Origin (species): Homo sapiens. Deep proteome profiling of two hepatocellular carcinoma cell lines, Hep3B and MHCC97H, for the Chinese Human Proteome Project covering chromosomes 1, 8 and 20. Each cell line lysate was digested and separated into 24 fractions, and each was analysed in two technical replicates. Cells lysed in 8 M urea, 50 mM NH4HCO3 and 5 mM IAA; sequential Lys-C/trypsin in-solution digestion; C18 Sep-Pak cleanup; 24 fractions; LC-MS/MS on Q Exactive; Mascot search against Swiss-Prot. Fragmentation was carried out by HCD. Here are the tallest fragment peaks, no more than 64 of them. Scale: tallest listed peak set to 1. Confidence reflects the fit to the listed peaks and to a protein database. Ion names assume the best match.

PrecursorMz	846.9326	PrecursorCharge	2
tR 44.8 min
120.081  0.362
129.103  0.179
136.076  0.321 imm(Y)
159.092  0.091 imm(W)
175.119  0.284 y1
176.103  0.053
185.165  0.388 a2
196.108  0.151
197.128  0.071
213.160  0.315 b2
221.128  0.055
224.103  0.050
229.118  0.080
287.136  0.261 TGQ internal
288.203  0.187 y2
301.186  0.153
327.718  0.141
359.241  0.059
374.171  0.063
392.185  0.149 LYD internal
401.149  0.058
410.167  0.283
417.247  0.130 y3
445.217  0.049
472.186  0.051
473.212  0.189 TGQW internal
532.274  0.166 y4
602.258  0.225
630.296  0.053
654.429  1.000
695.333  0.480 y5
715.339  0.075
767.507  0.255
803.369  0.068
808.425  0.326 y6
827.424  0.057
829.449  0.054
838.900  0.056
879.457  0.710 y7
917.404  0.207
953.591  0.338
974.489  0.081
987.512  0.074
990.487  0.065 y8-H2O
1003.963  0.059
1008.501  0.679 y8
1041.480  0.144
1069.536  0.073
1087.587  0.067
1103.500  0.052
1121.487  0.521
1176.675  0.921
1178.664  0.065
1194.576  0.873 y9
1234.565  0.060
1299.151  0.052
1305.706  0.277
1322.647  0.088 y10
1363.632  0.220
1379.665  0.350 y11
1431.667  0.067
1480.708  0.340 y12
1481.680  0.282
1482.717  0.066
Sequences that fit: {"VLTGQWEALYDEIR": "99%"}
Modified residues: none | Calculated mass: 1691.8519 Da | Precursor mass error: -0.7 ppm | Share of listed intensity explained: 47% | Bonds covered: 12 of 13